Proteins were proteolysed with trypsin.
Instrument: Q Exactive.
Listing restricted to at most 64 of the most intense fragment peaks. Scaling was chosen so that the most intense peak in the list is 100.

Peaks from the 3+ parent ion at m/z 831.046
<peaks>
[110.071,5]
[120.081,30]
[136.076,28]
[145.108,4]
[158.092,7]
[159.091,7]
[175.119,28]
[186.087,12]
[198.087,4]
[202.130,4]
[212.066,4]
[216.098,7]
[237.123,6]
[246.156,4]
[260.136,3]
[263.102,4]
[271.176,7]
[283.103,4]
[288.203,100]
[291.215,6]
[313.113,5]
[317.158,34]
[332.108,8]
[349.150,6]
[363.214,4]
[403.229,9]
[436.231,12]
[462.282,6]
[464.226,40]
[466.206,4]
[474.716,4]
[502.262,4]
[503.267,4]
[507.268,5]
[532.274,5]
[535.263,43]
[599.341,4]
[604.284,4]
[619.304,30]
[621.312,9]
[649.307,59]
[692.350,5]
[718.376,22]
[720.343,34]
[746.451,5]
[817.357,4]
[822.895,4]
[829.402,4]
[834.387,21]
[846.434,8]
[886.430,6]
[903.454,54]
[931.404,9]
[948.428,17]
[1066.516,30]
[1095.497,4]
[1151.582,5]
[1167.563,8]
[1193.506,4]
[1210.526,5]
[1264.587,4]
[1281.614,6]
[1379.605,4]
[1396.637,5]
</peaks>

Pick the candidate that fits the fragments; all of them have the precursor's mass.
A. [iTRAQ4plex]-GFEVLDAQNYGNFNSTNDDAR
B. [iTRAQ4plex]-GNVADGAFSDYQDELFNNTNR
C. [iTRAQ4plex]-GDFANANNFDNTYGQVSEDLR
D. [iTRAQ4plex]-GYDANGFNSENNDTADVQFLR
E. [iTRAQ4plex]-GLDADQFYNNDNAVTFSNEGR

Chosen: C ([iTRAQ4plex]-GDFANANNFDNTYGQVSEDLR). b and y ions that find a matching peak: 5 for A, 2 for B, 22 for C, 3 for D and 2 for E.

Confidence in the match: 99%
Fragment annotation: 288.203 y2, 649.307 b5, 903.454 y8, 535.263 b4, 464.226 b3, 317.158 b2, 720.343 b6, 619.304 y5, 120.081 Imm-F, 1066.516 y9, 175.119 y1, 136.076 Imm-Y, 718.376 y6, 834.387 b7, 948.428 b8, 186.087 int. AN, 436.231 a3, 621.312 a5, 403.229 y3, 931.404 b8-NH3, 1167.563 y10, 332.108 int. SED, 846.434 y7, 216.098 int. NT, 158.092 y1-NH3, 271.176 y2-NH3, 349.150 int. YGQ, 1281.614 y11, 886.430 y8-NH3, 1396.637 y12, 507.268 a4, 532.274 y4, 692.350 a6, 1210.526 b10, 1193.506 b10-NH3, 145.108 intact tag, 829.402 y7-NH3, 1264.587 y11-NH3, 817.357 b7-NH3, 263.102 int. DF, 198.087 int. NT-H2O, 1095.497 b9, 1379.605 y12-NH3, 202.130 b1